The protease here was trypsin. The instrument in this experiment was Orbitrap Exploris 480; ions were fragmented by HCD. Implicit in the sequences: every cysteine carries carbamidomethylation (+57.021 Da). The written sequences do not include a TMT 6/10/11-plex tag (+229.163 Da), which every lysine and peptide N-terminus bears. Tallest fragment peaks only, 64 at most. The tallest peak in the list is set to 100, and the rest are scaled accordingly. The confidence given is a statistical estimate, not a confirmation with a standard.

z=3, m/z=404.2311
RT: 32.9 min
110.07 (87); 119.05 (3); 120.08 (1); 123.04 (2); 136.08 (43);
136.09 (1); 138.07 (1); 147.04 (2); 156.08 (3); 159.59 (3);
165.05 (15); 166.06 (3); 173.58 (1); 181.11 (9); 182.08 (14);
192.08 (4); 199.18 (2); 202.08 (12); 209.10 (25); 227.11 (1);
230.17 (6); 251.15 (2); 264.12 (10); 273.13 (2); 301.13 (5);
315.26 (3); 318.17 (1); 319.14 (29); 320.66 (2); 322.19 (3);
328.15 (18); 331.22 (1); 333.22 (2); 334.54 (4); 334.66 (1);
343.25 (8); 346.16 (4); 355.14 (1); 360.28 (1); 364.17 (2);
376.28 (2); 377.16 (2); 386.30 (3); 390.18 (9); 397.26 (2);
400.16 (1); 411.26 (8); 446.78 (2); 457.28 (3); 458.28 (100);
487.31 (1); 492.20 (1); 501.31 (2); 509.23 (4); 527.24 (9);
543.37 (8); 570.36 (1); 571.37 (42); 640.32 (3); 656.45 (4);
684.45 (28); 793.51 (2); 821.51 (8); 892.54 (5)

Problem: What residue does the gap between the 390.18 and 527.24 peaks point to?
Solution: Gap 137.06: histidine (H), residue mass 137.06.

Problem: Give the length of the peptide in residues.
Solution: Its length is 8 residues.

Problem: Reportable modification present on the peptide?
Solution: No.

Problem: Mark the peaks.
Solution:
mz,ion
182.08,y1 +Y
319.14,y2 +H
390.18,y3 +A
527.24,y4 +H
264.12,y4(2+)
640.32,y5 +L
320.66,y5(2+)
343.25,b1 +L
458.28,b2 +D
571.37,b3 +L
684.45,b4 +L
821.51,b5 +H
411.26,b5(2+)
892.54,b6 +A
446.78,b6(2+)
301.13,y2-18
509.23,y4-18
315.26,a1
543.37,a3
656.45,a4
793.51,a5
181.11,internal HA-28
209.10,internal HA
251.15,internal LH
322.19,internal LHA
346.16,internal HAH
110.07,immonium H
136.08,immonium Y
230.17,cleaved tag

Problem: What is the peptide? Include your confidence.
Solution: LDLLHAHY - 0.99

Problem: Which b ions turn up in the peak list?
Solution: b1, b2, b3, b4, b5 and b6.

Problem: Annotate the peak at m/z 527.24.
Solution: m/z 527.24 is labelled y4, which refers to the last 4 residues (HAHY), charge 1+.